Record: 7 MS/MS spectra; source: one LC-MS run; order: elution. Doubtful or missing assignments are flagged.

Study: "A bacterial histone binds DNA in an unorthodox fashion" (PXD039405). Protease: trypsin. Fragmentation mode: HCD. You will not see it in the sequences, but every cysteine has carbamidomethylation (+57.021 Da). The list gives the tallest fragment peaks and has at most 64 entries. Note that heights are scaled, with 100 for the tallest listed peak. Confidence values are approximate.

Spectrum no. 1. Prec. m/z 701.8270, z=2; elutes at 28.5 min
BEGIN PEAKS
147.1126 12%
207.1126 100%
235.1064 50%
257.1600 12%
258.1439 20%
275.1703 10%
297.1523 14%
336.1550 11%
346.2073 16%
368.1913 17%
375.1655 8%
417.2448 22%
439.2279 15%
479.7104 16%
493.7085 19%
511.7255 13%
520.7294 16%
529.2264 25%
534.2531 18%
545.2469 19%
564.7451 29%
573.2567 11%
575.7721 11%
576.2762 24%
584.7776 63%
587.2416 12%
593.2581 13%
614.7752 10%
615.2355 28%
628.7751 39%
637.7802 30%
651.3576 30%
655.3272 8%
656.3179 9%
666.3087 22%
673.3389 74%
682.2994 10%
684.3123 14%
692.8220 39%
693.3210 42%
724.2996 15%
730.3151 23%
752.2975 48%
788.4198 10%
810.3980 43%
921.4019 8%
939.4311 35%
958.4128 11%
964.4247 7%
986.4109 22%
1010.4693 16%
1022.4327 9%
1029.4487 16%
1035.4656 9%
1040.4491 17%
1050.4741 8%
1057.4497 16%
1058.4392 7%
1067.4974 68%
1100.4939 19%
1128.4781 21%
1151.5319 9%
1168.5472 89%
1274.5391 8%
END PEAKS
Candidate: no peptide assigned

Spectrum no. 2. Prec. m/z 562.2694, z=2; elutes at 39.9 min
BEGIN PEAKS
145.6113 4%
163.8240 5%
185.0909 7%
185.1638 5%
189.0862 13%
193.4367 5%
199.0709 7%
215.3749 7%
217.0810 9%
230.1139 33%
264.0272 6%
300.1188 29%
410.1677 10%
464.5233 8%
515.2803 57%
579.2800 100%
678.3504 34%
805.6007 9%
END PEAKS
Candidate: DTTQVPSTM(+15.99)K [85%]
Intensity explained: 83%; Bond coverage: 3 of 9; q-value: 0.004; Protein match: LPS-assembly lipoprotein LptE (lptE, Q8XBN9); Location: 25-34
Annotated peaks:
BEGIN PEAKS
145.6113 4% = none
163.8240 5% = none
185.0909 7% = PS internal
185.1638 5% = none
189.0862 13% = a2
193.4367 5% = none
199.0709 7% = b2-H2O
215.3749 7% = none
217.0810 9% = b2
230.1139 33% = TQ internal
264.0272 6% = none
300.1188 29% = b3-H2O
410.1677 10% = none
464.5233 8% = none
515.2803 57% = y5-CH4SO
579.2800 100% = y5
678.3504 34% = y6
805.6007 9% = none
END PEAKS

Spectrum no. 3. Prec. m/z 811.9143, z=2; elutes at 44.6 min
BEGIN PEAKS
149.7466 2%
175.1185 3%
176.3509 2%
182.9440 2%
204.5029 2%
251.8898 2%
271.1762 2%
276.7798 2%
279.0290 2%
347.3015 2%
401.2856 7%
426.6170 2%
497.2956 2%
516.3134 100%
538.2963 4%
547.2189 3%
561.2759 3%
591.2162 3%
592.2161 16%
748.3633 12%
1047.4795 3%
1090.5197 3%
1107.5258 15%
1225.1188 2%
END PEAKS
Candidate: no reliable match

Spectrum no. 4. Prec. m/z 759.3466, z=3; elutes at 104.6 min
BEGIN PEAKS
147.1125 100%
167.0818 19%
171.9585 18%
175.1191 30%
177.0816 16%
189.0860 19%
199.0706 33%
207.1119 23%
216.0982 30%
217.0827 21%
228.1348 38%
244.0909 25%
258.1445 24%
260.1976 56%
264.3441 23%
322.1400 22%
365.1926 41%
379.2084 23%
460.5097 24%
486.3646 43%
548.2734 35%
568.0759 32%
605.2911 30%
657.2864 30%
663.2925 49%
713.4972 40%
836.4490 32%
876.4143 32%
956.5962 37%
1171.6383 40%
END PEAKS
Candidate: none found

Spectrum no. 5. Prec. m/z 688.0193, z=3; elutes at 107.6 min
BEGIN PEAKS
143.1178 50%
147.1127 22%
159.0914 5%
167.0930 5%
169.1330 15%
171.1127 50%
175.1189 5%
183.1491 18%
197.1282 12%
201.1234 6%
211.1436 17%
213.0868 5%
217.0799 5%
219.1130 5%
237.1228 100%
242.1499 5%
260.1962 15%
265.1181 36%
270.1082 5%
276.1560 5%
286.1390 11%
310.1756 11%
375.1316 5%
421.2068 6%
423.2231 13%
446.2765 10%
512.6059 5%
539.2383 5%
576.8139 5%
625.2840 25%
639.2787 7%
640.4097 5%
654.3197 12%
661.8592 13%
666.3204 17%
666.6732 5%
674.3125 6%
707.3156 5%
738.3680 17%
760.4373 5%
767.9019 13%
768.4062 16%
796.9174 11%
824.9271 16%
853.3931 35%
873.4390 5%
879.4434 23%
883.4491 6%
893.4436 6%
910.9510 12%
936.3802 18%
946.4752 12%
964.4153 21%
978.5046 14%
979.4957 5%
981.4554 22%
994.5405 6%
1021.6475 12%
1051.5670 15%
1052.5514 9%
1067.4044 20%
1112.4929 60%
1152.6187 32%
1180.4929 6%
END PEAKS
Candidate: no reliable match
Some peaks fit a peptide that may have been co-isolated: TYMQDLSDFEK, 2+, precursor 688.81. Ions: y1 147.1127, b2 265.1181, y2 276.1560, y3 423.2231, y5 625.2840, y6 738.3680, y7 853.3931, y8 981.4554, y9 1112.4929

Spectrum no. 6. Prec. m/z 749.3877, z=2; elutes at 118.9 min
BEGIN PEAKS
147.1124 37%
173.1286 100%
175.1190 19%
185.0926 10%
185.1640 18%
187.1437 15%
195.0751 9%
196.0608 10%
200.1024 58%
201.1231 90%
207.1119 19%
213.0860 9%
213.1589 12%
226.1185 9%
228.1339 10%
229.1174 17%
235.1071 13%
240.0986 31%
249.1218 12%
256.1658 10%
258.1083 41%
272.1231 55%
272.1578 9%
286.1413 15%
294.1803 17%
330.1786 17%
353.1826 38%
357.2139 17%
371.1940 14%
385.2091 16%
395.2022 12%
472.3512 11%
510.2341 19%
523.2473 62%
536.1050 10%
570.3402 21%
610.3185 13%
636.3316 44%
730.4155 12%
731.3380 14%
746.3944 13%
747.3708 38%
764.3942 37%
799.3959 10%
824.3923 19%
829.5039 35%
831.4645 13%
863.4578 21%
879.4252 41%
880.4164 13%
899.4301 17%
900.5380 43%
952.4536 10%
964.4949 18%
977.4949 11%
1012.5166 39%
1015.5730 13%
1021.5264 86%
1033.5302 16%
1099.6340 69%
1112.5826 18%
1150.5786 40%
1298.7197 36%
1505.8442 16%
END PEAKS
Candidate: LSFEGTVQIGGDFK [90%]
Intensity explained: 38%; Bond coverage: 10 of 13; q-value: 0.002
Annotated peaks:
BEGIN PEAKS
147.1124 37% = y1
173.1286 100% = a2
175.1190 19% = none
185.0926 10% = none
185.1640 18% = none
187.1437 15% = none
195.0751 9% = none
196.0608 10% = none
200.1024 58% = none
201.1231 90% = b2
207.1119 19% = none
213.0860 9% = none
213.1589 12% = none
226.1185 9% = none
228.1339 10% = IGG internal
229.1174 17% = none
235.1071 13% = none
240.0986 31% = none
249.1218 12% = none
256.1658 10% = none
258.1083 41% = none
272.1231 55% = none
272.1578 9% = none
286.1413 15% = none
294.1803 17% = y2
330.1786 17% = b3-H2O
353.1826 38% = none
357.2139 17% = none
371.1940 14% = none
385.2091 16% = none
395.2022 12% = none
472.3512 11% = none
510.2341 19% = none
523.2473 62% = y5
536.1050 10% = none
570.3402 21% = none
610.3185 13% = none
636.3316 44% = y6
730.4155 12% = none
731.3380 14% = none
746.3944 13% = none
747.3708 38% = y7-NH3
764.3942 37% = y7
799.3959 10% = none
824.3923 19% = none
829.5039 35% = none
831.4645 13% = none
863.4578 21% = y8
879.4252 41% = none
880.4164 13% = none
899.4301 17% = none
900.5380 43% = none
952.4536 10% = none
964.4949 18% = y9
977.4949 11% = none
1012.5166 39% = none
1015.5730 13% = none
1021.5264 86% = y10
1033.5302 16% = none
1099.6340 69% = none
1112.5826 18% = none
1150.5786 40% = y11
1298.7197 36% = none
1505.8442 16% = none
END PEAKS

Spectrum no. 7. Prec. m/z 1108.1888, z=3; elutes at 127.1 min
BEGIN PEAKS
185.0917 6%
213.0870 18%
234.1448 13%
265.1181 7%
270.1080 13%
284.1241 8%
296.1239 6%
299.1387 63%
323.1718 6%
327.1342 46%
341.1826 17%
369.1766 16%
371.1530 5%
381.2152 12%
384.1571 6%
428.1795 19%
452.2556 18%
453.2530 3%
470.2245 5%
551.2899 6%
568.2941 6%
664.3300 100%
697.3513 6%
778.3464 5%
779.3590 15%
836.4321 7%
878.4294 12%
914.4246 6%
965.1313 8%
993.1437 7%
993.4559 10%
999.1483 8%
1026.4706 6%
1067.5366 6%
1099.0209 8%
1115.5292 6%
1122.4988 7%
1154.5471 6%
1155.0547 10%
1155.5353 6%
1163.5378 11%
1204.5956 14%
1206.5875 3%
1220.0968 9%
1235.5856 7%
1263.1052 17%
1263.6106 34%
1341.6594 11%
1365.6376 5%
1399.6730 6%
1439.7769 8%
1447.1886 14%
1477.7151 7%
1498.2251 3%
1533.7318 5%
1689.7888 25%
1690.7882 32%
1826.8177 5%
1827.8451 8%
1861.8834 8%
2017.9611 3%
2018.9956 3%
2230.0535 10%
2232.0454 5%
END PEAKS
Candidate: no reliable match